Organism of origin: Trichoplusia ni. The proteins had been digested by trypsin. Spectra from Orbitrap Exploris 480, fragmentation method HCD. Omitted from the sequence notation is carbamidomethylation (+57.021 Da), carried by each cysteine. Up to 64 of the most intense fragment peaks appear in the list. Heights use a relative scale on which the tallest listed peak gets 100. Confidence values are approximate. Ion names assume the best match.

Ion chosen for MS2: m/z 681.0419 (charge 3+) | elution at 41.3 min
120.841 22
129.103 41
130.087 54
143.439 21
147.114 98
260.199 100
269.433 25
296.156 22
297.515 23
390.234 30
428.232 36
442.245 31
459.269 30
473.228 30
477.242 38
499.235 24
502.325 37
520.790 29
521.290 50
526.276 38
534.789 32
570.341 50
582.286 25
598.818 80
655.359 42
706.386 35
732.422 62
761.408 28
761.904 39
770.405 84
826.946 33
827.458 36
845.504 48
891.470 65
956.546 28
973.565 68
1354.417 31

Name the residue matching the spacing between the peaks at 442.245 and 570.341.
That is a gap of 128.096, so it matches lysine (K) (residue mass 128.095).

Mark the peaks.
{"y1-H2O": 129.103, "y1-NH3": 130.087, "y1": 147.114, "y2": 260.199, "b8^2+": 428.232, "b4": 442.245, "int(TEIE)": 473.228, "int(PGMNV)": 499.235, "y4": 502.325, "b10-NH3^2+": 526.276, "b10^2+": 534.789, "b5": 570.341, "b11^2+": 598.818, "b12^2+": 655.359, "y6": 732.422, "b14-H2O^2+": 761.408, "b14-H2O^2+ isotope": 761.904, "b14^2+": 770.405, "b15^2+": 826.946, "y7": 845.504, "b16^2+": 891.470, "y8-NH3": 956.546, "y8": 973.565}

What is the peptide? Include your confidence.
VRGEKPGMNVQLTEIEIK
Chance of being right: 0.99
Also possible: none

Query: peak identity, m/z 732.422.
m/z 732.422 is y6: the last 6 residues (TEIEIK), charge 1+.

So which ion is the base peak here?
The peak at m/z 260.199 belongs to y2, i.e. the last 2 residues (IK), charge 1+.